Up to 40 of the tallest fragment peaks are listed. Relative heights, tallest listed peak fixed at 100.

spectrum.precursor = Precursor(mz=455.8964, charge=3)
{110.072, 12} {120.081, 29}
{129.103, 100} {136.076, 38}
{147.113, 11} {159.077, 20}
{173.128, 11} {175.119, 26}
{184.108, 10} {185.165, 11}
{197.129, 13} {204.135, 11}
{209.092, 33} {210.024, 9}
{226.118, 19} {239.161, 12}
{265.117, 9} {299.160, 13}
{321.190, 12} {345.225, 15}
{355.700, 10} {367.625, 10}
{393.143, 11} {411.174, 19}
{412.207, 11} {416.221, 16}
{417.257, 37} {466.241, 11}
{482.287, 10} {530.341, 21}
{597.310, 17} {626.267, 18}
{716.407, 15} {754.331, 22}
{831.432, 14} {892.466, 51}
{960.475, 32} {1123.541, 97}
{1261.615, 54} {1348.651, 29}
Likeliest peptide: NKYEDE[Carbamidomethyl]INKR, 70%
Precursor neutral mass: 1364.667 Da
Identified fragments:
{110.072, 12}(n/a) {120.081, 29}(n/a)
{129.103, 100}(n/a) {136.076, 38}(imm Y)
{147.113, 11}(n/a) {159.077, 20}(n/a)
{173.128, 11}(n/a) {175.119, 26}(y1)
{184.108, 10}(n/a) {185.165, 11}(n/a)
{197.129, 13}(n/a) {204.135, 11}(n/a)
{209.092, 33}(n/a) {210.024, 9}(n/a)
{226.118, 19}(b2-NH3) {239.161, 12}(n/a)
{265.117, 9}(n/a) {299.160, 13}(n/a)
{321.190, 12}(n/a) {345.225, 15}(n/a)
{355.700, 10}(n/a) {367.625, 10}(n/a)
{393.143, 11}(n/a) {411.174, 19}(n/a)
{412.207, 11}(n/a) {416.221, 16}(y6++)
{417.257, 37}(y3) {466.241, 11}(n/a)
{482.287, 10}(n/a) {530.341, 21}(y4)
{597.310, 17}(n/a) {626.267, 18}(n/a)
{716.407, 15}(y5) {754.331, 22}(n/a)
{831.432, 14}(y6) {892.466, 51}(n/a)
{960.475, 32}(y7) {1123.541, 97}(y8)
{1261.615, 54}(n/a) {1348.651, 29}(n/a)

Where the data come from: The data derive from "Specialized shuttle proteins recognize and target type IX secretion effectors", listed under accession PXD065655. Species of origin: Flavobacterium johnsoniae. Proteins were subjected to digestion with trypsin. MS instrument: Q Exactive Plus. These are deconvoluted peaks, so an ion of higher charge, the precursor included, can appear at its 1+ m/z.